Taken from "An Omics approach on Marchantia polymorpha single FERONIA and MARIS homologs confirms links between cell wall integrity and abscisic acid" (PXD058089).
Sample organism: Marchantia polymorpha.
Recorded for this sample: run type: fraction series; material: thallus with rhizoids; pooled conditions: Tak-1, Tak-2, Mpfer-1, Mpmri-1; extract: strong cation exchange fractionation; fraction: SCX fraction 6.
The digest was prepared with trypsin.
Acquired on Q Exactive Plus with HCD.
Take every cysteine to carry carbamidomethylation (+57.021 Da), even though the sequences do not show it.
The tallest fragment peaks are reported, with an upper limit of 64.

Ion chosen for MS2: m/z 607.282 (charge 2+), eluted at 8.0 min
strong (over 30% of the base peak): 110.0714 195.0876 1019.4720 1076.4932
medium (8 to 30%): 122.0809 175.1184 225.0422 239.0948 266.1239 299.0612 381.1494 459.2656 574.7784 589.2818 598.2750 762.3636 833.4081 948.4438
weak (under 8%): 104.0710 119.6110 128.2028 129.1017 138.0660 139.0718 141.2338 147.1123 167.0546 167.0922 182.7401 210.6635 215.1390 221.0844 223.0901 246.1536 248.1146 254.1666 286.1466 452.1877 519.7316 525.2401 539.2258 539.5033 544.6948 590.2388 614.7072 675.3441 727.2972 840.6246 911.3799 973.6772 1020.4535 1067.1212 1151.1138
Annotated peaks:
y1: 175.1184
y4: 459.2656
y6: 675.3441
y7: 762.3636
y8: 833.4081
y9: 948.4438
y10: 1019.4720
y11: 1076.4932
b2: 195.0876
b3: 266.1239
b4: 381.1494
b5: 452.1877
b6: 539.2258
b10: 911.3799
y2-17: 286.1466
b3-18: 248.1146
a2: 167.0922
parent-18(2+): 598.2750
imm H: 110.0714
Top candidate: HGADASSEGVQR (confidence 99%)
Modifications: none | Chemical formula: C47H76N18O20 | Calculated mass: 1212.5483 Da | Bond coverage: 9 of 11 | Neutral mass: 1212.549 Da | Residues whose order the peaks leave open: S7-E8, G9-V10